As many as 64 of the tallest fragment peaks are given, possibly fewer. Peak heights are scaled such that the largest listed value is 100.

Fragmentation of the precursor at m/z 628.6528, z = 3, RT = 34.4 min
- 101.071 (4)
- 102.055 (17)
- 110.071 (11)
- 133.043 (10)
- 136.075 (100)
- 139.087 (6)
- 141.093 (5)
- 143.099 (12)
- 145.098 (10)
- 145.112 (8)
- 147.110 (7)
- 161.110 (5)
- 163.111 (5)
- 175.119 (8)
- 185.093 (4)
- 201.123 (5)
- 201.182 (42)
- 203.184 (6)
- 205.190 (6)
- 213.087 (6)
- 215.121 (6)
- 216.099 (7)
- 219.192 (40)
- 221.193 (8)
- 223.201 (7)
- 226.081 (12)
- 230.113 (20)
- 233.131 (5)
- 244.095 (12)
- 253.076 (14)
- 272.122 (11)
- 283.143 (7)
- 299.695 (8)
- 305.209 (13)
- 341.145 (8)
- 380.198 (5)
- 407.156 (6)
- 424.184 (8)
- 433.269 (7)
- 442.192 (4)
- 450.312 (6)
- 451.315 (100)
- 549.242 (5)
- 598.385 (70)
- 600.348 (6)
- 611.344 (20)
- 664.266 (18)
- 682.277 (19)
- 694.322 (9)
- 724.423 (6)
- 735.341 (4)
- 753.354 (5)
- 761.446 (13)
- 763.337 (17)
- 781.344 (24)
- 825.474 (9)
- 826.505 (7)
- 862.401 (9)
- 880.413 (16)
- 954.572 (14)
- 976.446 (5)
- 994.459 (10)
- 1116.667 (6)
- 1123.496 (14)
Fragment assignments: immonium Q (101.07) | a_1+ (102.06) | immonium H (110.07) | immonium Y (136.08) | b_2-H2O+ (213.09) | internal TQ (230.11) | y_2++ (299.70) | whole tag (305.21) | b_3-H2O+ (341.15) | internal NEY (407.16) | y_1+ (451.32) | b_5-H2O+ (549.24) | y_2+ (598.39) | b_6-H2O+ (664.27) | b_6+ (682.28) | a_7+ (753.35) | y_3+ (761.45) | b_7-H2O+ (763.34) | b_7+ (781.34) | b_8-H2O+ (862.40) | b_8+ (880.41) | b_9-H2O+ (976.45) | b_9+ (994.46) | b_10+ (1123.50)
Sequence: ETQAHDVVNEYFK[+304.2054]
Match confidence: 0.99
Monoisotopic mass: 1882.9368 Da | Intensity explained: 58% | Bond coverage: 7 of 12 | Protein match: 40S ribosomal protein S12 (C7M84_000487, A0A423TWD2) | Residues: 91-103 | Stretches of unproven order: E1-D6

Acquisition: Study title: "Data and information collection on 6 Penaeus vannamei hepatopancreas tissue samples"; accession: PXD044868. Sample source (organism): Penaeus vannamei. The sample: material: hepatopancreas; treatment: white spot syndrome virus infection; time: 12 h post infection. Cleaved with trypsin. Tandem mass spectra were obtained on Q Exactive HF.